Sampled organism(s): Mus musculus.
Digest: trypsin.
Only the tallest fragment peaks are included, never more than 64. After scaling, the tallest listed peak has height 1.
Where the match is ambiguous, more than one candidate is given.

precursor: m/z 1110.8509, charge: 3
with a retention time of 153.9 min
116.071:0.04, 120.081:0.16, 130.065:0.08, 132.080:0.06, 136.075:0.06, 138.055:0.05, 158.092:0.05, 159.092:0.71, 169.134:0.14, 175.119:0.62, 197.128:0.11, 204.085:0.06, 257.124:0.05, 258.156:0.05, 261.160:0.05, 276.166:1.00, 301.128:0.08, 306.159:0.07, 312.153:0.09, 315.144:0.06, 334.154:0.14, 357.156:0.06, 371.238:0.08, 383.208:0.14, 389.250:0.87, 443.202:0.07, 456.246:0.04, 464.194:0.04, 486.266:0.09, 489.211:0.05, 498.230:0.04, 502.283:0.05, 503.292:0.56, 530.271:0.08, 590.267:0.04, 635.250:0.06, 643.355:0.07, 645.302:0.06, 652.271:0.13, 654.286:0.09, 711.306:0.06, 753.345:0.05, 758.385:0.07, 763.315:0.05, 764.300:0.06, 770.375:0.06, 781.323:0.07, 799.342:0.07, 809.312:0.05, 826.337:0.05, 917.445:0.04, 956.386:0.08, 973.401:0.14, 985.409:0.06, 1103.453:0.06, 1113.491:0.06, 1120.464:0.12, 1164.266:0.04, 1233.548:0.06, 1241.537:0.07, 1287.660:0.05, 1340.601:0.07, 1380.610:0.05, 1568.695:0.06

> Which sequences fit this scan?
#1 STWNYFWQQVLDPVWFLFFDGC[Trioxidation]NLTR (90%)

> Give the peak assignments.
120.08: immonium F, 136.08: immonium Y, 158.09: y1-17, 159.09: immonium W, 169.13: int(PV-28), 175.12: y1, 197.13: int(PV), 257.12: int(QQ), 258.16: y2-18, 261.16: int(FL), 276.17: y2, 301.13: int(WN), 306.16: int(FW-28), 312.15: int(DPV), 315.14: int(WQ), 334.15: int(FW), 357.16: b3-18, 371.24: y3-18, 383.21: int(PVW), 389.25: y3, 443.20: int(WQQ), 456.25: int(QVLD), 464.19: int(WNY), 486.27: y4-17, 489.21: b4, 498.23: int(DPVW), 503.29: y4, 530.27: int(PVWF), 590.27: int(FWQQ), 635.25: b5-17, 643.36: int(PVWFL), 652.27: b5, 654.29: y5, 711.31: y6, 781.32: b6-18, 799.34: b6, 809.31: y7-17, 826.34: y7, 956.39: y8-17, 973.40: y8, 985.41: b7, 1103.45: y9-17, 1113.49: b8, 1120.46: y9, 1233.55: y10, 1241.54: b9, 1340.60: b10, 1380.61: y11, 1568.70: b12